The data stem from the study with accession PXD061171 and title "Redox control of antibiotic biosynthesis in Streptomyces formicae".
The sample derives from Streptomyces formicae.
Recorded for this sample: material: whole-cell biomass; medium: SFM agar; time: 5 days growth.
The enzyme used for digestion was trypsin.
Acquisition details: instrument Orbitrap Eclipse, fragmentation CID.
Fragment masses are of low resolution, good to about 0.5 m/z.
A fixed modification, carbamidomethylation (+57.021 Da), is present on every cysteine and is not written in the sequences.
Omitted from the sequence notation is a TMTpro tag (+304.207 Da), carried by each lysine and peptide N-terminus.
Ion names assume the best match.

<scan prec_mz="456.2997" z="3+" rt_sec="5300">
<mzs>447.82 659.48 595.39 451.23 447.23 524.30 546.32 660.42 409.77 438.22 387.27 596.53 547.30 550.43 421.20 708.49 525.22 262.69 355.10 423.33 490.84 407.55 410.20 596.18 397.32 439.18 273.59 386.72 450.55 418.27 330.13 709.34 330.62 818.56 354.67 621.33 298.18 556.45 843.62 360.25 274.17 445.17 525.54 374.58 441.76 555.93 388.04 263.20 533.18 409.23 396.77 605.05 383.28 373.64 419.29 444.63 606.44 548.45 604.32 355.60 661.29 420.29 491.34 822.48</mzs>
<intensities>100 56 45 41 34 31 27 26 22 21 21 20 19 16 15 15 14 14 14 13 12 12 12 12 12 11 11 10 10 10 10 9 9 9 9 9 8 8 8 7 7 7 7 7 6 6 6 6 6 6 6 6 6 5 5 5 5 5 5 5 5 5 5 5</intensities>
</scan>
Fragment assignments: y2 +VR 274.17; y3 +L 387.27; y4 +H 524.30; y4++ 262.69; y5 +A 595.39; y5++ 298.18; y6 +L 708.49; y6++ 354.67; b1 +I 418.27; b2 +Q 546.32; b3 +I 659.48; b4++ +L 386.72; b5 +A 843.62; b6++ +H 490.84; precursor-H2O+++ 450.55; y4 isotope 525.22; b3 isotope 660.42
Rank 1: IQILAHLVR - 0.99
Modifications: only the fixed ones
Formula: C57[13C]7H112N16[15N]2O14
Monoisotopic mass: 1365.8781 Da
Mass error: -0.6 ppm
Matched intensity: 36%
Bond coverage: 7 of 8
Taxon: Streptomyces formicae
Stretches of unproven order: V8-R9